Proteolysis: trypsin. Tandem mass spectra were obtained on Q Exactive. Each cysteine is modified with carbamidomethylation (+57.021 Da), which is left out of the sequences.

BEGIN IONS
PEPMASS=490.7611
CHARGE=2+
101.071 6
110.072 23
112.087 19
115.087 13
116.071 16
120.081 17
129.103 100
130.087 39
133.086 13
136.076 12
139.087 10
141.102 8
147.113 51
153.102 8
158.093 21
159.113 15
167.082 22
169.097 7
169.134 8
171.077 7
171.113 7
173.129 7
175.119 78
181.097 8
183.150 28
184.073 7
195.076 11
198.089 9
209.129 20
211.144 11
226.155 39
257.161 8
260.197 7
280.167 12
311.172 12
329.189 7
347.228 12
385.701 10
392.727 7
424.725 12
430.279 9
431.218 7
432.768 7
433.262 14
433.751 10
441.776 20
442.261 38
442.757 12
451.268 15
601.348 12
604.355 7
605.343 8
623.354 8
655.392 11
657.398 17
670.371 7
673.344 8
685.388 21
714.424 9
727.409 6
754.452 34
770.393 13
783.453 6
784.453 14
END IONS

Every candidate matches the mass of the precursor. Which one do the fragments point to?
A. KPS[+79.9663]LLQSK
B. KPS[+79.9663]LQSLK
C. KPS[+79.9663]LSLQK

Option B. b and y ions matched in the spectrum: 2 for A, 4 for B and 2 for C.

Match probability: 95%
Fragment ions:
101.071,Imm-Q
129.103,y1-H2O
130.087,y1-NH3
147.113,y1
209.129,b2-NH3
226.155,b2
260.197,y2
347.228,y3
441.776,p-H3PO4^2+
623.354,b6-H3PO4
657.398,y6-H3PO4
754.452,y7-H3PO4